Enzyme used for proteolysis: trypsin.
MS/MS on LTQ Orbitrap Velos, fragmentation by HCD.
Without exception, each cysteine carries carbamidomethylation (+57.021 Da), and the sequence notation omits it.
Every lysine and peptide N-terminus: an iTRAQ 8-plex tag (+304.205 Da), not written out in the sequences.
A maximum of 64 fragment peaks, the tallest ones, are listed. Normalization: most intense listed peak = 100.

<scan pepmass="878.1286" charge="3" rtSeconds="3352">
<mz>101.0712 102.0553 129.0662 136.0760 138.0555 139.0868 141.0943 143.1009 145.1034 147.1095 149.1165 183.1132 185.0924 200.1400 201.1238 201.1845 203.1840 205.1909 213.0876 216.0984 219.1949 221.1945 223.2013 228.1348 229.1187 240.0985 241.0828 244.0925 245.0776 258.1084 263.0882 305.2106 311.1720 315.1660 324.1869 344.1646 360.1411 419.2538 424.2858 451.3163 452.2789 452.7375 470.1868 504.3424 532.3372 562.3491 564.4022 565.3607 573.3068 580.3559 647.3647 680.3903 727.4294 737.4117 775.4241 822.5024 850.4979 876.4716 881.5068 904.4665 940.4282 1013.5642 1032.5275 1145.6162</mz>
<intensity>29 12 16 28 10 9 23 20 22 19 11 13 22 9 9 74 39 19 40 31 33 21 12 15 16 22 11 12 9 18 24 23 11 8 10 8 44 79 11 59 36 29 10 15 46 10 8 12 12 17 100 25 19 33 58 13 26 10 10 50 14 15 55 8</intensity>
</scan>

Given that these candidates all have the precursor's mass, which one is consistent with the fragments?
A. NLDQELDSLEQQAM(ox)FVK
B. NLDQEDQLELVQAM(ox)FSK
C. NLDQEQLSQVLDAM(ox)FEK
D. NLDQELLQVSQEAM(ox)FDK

C, sequence NLDQEQLSQVLDAM(ox)FEK.

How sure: 0.99
Fragment annotation:
* 647.3647 = b3+
* 419.2538 = b1+
* 451.3163 = y1+
* 775.4241 = b4+
* 1032.5275 = b6+
* 904.4665 = b5+
* 532.3372 = b2+
* 101.0712 = imm Q
* 305.2106 = cleaved tag
* 727.4294 = y3+
* 580.3559 = y2+
* 504.3424 = a2+
* 102.0553 = imm E
* 876.4716 = a5+
* 881.5068 = y5-CH4SO+
* 562.3491 = y2-H2O+
* 315.1660 = int. SQV
* 1145.6162 = b7+
Likely co-fragmented peptide: FLDGIYVSEKGTVQQPDE/3 at m/z 878.47, with y2+ 263.0882, y3+ 360.1411, b2+ 565.3607, b3+ 680.3903, b4+ 737.4117, b5+ 850.4979, b6+ 1013.5642